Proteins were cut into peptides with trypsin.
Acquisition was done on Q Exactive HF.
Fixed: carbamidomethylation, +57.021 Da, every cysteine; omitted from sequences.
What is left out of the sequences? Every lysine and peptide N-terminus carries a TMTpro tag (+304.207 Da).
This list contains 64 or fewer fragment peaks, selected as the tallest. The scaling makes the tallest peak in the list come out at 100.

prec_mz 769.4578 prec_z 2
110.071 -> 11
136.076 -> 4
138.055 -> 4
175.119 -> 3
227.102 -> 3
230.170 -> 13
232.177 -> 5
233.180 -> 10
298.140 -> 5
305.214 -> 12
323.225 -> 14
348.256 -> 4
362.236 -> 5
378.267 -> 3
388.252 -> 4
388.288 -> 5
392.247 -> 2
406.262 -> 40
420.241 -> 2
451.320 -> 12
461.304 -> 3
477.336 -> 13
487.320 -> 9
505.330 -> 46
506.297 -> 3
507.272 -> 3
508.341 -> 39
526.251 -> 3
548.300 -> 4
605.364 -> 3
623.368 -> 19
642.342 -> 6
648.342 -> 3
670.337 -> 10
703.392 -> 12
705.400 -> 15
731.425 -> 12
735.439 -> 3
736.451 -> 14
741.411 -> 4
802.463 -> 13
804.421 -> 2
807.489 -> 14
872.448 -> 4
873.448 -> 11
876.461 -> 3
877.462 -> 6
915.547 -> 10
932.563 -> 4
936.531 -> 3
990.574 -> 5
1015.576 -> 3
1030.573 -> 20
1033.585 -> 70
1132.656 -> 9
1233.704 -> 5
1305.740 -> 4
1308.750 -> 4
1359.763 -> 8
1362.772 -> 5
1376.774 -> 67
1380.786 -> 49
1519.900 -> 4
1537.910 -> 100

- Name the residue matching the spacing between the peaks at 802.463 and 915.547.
  The gap amounts to 113.084; the matching residue is leucine or isoleucine (L/I) at residue mass 113.084.

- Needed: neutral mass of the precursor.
  Subtract 1.00728 from the m/z and multiply the result by 2: 1536.901 Da.

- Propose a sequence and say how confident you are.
  TVPEAIDGK
Confidence in the match: 99%

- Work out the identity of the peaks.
  227.102 internal PE
298.140 internal PEA
305.214 whole tag
378.267 a1
406.262 b1
451.320 y1
477.336 a2
487.320 b2-H2O
505.330 b2
508.341 y2
526.251 internal PEAID
605.364 y3-H2O
623.368 y3
731.425 b4
736.451 y4
802.463 b5
807.489 y5
915.547 b6
936.531 y6
1015.576 y7-H2O
1030.573 b7
1033.585 y7
1132.656 y8
1537.910 precursor

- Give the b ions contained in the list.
  b1, b2, b4, b5, b6 and b7.

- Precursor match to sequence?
  The error is +0.1 ppm, given a calculated m/z of 769.4577.

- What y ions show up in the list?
  y1, y2, y3, y4, y5, y6, y7 and y8.

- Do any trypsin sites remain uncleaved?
  No missed cleavages.